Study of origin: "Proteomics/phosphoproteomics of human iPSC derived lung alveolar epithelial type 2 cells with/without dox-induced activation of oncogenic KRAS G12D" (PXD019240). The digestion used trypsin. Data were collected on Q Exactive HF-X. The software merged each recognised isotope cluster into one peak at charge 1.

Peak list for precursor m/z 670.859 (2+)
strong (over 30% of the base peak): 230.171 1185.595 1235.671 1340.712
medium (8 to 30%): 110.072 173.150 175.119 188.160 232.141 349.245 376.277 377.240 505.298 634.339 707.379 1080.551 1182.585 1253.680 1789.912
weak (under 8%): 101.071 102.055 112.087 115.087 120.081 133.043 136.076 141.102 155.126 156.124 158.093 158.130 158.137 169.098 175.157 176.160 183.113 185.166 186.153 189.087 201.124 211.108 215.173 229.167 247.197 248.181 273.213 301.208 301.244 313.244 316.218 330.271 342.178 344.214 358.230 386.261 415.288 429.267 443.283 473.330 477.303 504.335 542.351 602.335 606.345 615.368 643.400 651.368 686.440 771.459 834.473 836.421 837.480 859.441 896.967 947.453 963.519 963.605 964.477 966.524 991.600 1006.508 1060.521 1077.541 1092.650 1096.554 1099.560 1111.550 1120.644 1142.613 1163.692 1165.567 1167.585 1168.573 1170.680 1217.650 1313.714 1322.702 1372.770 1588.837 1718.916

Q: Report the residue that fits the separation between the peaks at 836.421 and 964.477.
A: The gap comes to 128.056. The residue that fits is glutamine (Q), residue mass 128.059.

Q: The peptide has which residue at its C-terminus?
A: S = serine.

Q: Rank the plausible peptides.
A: (+229.16)-FQEK(+229.16)EDS
Reliability: confident

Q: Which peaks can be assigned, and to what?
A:
mz,ion
101.071,imm Q
102.055,imm E
120.081,imm F
230.171,cleaved tag
349.245,a1
377.240,b1
477.303,a2
505.298,b2
606.345,a3
634.339,b3
707.379,y4
836.421,y5
947.453,y6-NH3
963.605,a4
964.477,y6
991.600,b4
1092.650,a5
1120.644,b5
1217.650,b6-H2O
1235.671,b6
1340.712,prec

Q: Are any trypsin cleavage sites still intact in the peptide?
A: The chain stayed uncut after K4, which makes 1.